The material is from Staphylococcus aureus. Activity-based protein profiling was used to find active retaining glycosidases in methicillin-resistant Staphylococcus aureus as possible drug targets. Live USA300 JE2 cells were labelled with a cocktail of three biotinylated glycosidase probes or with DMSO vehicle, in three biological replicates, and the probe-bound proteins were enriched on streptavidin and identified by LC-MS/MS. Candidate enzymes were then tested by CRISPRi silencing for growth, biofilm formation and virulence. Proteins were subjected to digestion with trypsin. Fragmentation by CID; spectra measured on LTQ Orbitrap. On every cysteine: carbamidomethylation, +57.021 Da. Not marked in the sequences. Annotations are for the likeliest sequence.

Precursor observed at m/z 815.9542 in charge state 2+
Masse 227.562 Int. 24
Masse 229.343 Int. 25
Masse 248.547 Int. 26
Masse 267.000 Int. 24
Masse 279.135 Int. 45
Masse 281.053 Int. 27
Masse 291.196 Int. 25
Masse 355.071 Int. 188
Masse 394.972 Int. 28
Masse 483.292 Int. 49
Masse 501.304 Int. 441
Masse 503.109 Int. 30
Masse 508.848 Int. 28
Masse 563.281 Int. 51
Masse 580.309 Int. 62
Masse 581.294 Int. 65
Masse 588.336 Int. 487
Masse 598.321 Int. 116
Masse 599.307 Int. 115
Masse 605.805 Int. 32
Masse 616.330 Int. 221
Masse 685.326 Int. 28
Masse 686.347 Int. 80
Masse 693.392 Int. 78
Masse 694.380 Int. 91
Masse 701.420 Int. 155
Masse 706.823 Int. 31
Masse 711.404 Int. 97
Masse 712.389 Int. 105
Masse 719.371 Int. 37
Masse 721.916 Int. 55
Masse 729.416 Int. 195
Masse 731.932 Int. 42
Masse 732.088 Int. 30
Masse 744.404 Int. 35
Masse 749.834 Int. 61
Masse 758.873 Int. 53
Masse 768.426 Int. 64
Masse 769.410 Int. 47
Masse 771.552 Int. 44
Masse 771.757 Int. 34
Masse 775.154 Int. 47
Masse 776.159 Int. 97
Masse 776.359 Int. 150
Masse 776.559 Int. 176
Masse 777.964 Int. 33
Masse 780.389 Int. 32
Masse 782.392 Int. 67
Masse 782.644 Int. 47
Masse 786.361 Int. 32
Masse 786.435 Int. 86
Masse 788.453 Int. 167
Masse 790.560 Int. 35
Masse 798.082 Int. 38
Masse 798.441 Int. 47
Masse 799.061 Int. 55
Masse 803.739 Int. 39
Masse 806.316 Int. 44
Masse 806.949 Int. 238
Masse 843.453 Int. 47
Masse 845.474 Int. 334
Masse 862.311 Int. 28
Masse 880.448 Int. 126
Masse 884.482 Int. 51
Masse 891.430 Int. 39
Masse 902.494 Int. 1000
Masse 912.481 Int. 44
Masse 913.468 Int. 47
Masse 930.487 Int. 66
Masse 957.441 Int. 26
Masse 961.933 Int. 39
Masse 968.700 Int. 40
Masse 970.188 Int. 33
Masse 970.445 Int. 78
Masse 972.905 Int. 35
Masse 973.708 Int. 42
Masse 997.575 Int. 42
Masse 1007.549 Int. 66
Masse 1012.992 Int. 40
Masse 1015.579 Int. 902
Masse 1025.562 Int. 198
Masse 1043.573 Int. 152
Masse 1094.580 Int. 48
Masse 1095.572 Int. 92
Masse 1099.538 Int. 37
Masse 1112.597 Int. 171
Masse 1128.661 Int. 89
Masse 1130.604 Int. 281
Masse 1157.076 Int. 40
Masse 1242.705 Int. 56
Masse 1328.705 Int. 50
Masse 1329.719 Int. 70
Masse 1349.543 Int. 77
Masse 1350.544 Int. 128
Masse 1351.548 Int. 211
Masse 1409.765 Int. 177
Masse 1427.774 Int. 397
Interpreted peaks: y10 902.494, y11 1015.579, y6 588.336, y5 501.304, b15 1427.774, y9 845.474, b12 1130.604, precursor-H2O++ 806.949, b6 616.330, b11-H2O 1025.562, b7 729.416, b15-H2O 1409.765, b12-H2O 1112.597, y8 788.453, y7 701.420, b11 1043.573, b6-H2O 598.321, b6-NH3 599.307, b7-NH3 712.389, b7-H2O 711.404, y12 1128.661, b8 786.435, b14 M+1 1329.719, b10 930.487, b8-H2O 768.426, y13 1242.705, y15++ 721.916, y10-H2O 884.482, b14 1328.705, y5-H2O 483.292, b10-NH3 913.468, b8-NH3 769.410, b9 843.453, b10-H2O 912.481, y11-H2O 997.575
First choice: STLSNIIGGSLSPTVGK
Reliability: firm, 99%
Modifications: none
Calculated monoisotopic mass: 1629.8938 Da
Mass error: +0.1 ppm
Share of listed intensity explained: 66%
Observed mass: 1629.894 Da